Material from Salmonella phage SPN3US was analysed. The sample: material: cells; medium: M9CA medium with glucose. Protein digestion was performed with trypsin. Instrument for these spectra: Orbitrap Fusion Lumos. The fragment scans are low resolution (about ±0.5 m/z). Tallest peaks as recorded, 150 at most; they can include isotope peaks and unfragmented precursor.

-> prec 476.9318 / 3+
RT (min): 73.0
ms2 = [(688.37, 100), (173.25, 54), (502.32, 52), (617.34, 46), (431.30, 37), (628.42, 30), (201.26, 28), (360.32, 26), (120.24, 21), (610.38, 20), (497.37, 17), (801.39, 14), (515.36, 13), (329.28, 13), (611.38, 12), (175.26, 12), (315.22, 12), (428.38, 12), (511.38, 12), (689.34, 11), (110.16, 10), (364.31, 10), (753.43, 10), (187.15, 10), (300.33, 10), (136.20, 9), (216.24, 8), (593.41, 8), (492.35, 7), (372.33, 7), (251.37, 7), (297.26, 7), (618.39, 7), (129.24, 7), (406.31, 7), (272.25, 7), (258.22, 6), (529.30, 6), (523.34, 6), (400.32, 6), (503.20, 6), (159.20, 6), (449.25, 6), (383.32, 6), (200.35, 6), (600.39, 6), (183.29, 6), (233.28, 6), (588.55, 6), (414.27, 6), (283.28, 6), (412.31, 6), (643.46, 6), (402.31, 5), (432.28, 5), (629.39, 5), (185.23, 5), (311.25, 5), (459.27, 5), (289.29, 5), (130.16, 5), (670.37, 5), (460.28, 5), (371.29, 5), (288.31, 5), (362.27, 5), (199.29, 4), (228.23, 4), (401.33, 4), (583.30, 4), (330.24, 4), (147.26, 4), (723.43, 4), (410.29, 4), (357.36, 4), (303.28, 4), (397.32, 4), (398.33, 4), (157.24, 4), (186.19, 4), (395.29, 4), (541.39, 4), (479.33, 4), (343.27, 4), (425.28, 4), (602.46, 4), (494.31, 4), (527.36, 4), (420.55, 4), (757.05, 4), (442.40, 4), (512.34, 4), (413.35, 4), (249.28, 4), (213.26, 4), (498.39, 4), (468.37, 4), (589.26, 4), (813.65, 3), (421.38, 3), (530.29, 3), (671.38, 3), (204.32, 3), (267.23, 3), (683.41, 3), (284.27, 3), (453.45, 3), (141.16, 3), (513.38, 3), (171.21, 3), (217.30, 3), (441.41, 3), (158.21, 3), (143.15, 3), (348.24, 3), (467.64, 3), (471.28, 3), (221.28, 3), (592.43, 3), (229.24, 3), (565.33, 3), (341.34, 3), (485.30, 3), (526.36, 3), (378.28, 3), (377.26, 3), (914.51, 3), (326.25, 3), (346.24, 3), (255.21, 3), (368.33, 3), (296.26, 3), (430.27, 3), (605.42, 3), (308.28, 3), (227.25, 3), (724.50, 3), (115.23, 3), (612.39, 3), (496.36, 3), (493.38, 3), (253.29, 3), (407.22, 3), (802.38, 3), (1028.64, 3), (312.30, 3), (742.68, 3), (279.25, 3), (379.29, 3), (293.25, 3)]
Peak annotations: 175.26 -> y(1)+ | 289.29 -> y(2)+ | 360.32 -> y(3)+ | 431.30 -> y(4)+ | 216.24 -> y(4)++ | 502.32 -> y(5)+ | 617.34 -> y(6)+ | 688.37 -> y(7)+ | 801.39 -> y(8)+ | 1028.64 -> y(10)+ | 201.26 -> b(2)+ | 300.33 -> b(3)+ | 515.36 -> b(5)+ | 628.42 -> b(6)+ | 497.37 -> b(5)-H2O+ | 610.38 -> b(6)-H2O+ | 173.25 -> a(2)+ | 432.28 -> y(4)+ iso1 | 503.20 -> y(5)+ iso1 | 618.39 -> y(6)+ iso1 | 629.39 -> b(6)+ iso1 | 689.34 -> y(7)+ iso1 | 802.38 -> y(8)+ iso1
Best match: TVVTNLIADAAANR, probability 99%
PTMs: none
Chemical formula: C60H105N19O21
Calculated monoisotopic mass: 1427.7732 Da
Matched intensity: 46%
Bond coverage: 12 of 13
Protein: Putative virion structural protein 1 (SPN3US_0045, G5DED8)
Residues: 184-197
Protein's organism: Salmonella phage
Neutral mass: 1427.774 Da